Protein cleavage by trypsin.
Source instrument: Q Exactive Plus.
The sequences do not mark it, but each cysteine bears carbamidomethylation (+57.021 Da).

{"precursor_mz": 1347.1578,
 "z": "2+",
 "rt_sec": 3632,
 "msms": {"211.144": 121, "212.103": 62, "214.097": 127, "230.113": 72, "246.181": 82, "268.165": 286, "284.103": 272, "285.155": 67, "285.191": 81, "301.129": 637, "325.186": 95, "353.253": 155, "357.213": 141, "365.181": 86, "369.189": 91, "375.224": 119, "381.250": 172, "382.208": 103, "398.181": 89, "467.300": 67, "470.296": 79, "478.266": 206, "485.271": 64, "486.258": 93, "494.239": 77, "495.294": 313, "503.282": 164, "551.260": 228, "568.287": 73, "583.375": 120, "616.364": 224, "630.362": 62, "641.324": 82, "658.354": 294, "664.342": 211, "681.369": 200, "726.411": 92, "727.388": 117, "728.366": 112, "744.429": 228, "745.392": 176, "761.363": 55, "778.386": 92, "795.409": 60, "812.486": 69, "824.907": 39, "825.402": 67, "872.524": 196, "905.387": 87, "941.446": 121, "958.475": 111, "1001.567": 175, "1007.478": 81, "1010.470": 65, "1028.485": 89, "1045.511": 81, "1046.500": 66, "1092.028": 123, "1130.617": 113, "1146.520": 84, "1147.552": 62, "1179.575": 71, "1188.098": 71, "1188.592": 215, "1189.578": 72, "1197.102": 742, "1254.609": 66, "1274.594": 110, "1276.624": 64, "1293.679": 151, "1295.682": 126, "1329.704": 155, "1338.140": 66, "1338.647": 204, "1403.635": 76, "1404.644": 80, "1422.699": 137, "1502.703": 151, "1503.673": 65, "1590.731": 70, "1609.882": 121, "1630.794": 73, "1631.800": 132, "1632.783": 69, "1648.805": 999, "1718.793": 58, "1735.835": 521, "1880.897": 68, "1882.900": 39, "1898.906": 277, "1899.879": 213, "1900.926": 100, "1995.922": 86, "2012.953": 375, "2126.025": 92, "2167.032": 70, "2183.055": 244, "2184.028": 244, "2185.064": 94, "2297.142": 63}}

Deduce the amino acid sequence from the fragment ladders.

Precursor m/z 1347.1578, charge 2+, neutral mass 2692.301 Da.

y ladder (C-terminus first), start = water + proton (19.018):
y2 246.181: +227.163 = possibly K + V
y3 375.224: +129.043 = E
y4 503.282: +128.058 = Q
y5 616.364: +113.082 = L/I
y6 744.429: +128.065 = Q
y7 872.524: +128.095 = K
y8 1001.567: +129.043 = E
y9 1130.617: +129.050 = E
y10 1293.679: +163.062 = Y
y 1648.805: +355.126 = a gap (residues unknown)
y 1735.835: +87.030 = S
y 1898.906: +163.071 = Y
y 2012.953: +114.047 = N
y 2126.025: +113.072 = L/I
y 2183.055: +57.030 = G
Last y ion to MH+: 510.25 = a gap (residues unknown)

From the N-terminus, the b series, with one proton (1.007) as its origin:
b2 301.129: +300.122 = possibly H + Y, or N + W
b3 398.181: +97.052 = P
b5 568.287: +170.106 = possibly A + V, or G + L/I
b6 681.369: +113.082 = L/I
b7 795.409: +114.040 = N
b8 958.475: +163.066 = Y
b9 1045.511: +87.036 = S

Given the precursor mass, the b ion at 398.181 and the y ion at 2183.055 break bonds that are 113.08 apart: L/I

Putting the steps together: [gap 300.122]PLGLNYS[gap 355.126]YEEKQLQE[gap 227.163]. This is not a full sequence. L = Leu or Ile.

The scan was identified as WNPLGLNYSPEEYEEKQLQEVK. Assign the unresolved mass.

Gap 300.122 -> WN (300.122)
Gap 355.126 -> PEE (355.138)
Gap 227.163 -> VK (227.163)
Its calculated mass is 2692.302 Da, and the precursor gives 2692.301.

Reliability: secure
Assigned peaks: 211.144 internal PL; 212.103 internal NP; 246.181 y2; 268.165 internal PLG; 284.103 b2-NH3; 285.155 internal GLN; 301.129 b2; 325.186 internal NPL; 357.213 y3-H2O; 375.224 y3; 381.250 internal PLGL; 382.208 internal NPLG; 398.181 b3; 485.271 y4-H2O; 486.258 y4-NH3; 494.239 b4-NH3; 495.294 internal PLGLN; 503.282 y4; 551.260 b5-NH3; 568.287 b5; 616.364 y5; 658.354 internal PLGLNY; 664.342 b6-NH3; 681.369 b6; 726.411 y6-H2O; 727.388 y6-NH3; 744.429 y6; 778.386 b7-NH3; 795.409 b7; 824.907 y13(2+); 825.402 y13(2+) isotope; 872.524 y7; 941.446 b8-NH3; 958.475 b8; 1001.567 y8; 1028.485 b9-NH3; 1045.511 b9; 1092.028 y18(2+); 1130.617 y9; 1188.098 y20-H2O(2+); 1188.592 y20-NH3(2+); 1197.102 y20(2+); 1276.624 y10-NH3; 1293.679 y10; 1338.140 prec-H2O(2+); 1338.647 prec-NH3(2+); 1422.699 y11; 1630.794 y13-H2O; 1631.800 y13-NH3; 1648.805 y13; 1718.793 y14-NH3; 1735.835 y14; 1880.897 y15-H2O; 1898.906 y15; 1995.922 y16-NH3; 2012.953 y16; 2126.025 y17; 2183.055 y18